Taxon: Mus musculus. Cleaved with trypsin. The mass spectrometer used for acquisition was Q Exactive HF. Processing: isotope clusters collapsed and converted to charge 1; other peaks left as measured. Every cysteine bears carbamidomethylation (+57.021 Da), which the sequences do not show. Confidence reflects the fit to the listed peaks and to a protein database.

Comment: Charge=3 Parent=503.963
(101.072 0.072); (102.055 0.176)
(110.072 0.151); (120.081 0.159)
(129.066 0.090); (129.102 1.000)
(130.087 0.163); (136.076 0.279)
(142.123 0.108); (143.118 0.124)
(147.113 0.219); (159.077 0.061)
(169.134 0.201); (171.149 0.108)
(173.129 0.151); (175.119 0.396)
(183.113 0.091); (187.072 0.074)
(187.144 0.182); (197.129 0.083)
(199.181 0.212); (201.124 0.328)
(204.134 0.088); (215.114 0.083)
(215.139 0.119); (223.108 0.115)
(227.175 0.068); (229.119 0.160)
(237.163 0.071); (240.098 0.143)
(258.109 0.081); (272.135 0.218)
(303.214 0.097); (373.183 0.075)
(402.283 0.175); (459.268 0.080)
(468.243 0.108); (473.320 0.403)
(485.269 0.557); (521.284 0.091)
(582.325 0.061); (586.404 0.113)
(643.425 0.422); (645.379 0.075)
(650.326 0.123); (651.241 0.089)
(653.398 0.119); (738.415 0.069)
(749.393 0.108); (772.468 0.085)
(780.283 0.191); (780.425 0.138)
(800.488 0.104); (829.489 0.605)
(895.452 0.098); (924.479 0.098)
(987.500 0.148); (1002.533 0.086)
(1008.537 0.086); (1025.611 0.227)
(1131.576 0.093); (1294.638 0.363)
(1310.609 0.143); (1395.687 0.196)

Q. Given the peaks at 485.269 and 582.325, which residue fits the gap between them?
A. Taking the difference yields 97.056, in agreement with proline (P), residue mass 97.053.

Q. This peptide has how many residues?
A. The peptide has 14 residues.

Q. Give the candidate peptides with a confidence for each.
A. KVEQPVGEGLAVKR [99%]

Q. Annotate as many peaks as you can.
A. [(175.12, "y_1 +R"), (303.21, "y_2 +K"), (402.28, "y_3 +V"), (473.32, "y_4 +A"), (237.16, "y_4++"), (586.40, "y_5 +L"), (643.43, "y_6 +G"), (772.47, "y_7 +E"), (829.49, "y_8 +G"), (1025.61, "y_10 +PV"), (485.27, "b_4"), (582.33, "b_5 +P"), (738.42, "b_7 +VG"), (924.48, "b_9 +EG"), (468.24, "b_4-NH3"), (101.07, "immonium Q"), (102.06, "immonium E")]

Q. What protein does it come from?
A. Lysine-rich nucleolar protein 1 (Knop1, Q9Z2Q2), residues 275 to 288.

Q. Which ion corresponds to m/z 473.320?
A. m/z: 473.320 | Ion: y_4 | Description: the last 4 residues (AVKR), charge 1+

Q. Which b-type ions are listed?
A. b4, b5, b7 and b9.